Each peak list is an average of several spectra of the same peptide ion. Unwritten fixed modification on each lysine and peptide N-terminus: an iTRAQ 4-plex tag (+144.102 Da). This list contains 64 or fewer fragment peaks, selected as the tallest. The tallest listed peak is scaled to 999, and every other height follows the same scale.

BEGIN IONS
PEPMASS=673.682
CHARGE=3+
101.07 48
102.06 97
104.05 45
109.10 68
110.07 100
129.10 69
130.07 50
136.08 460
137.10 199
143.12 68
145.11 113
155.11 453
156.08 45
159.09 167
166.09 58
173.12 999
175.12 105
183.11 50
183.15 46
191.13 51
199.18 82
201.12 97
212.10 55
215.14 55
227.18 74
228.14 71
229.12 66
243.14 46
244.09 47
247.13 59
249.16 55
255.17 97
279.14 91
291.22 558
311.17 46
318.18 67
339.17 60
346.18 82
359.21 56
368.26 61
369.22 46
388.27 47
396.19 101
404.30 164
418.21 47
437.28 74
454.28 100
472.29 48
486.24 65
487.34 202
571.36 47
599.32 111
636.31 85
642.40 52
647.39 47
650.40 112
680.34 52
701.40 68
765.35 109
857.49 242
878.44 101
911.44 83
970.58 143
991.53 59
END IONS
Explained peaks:
- 102.06: immonium E
- 136.08: immonium Y
- 145.11: tag ion
- 159.09: immonium W
- 175.12: y1+
- 418.21: y3-NH3+
- 486.24: b3+
- 599.32: b4+
- 636.31: y5+
- 765.35: y6+
- 878.44: y7+
- 911.44: b7-H2O+
- 991.53: y8+
Peptide: DPELWGSVLLESNPYR (confidence 0.90)
PTMs: only the fixed ones | Molecular formula: C89[13C]3H139N22[15N]O28 | Share of listed intensity explained: 22% | Backbone bonds with an ion: 7 of 15

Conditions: Species sampled: Plasmodium falciparum. Ion dissociation was performed by HCD.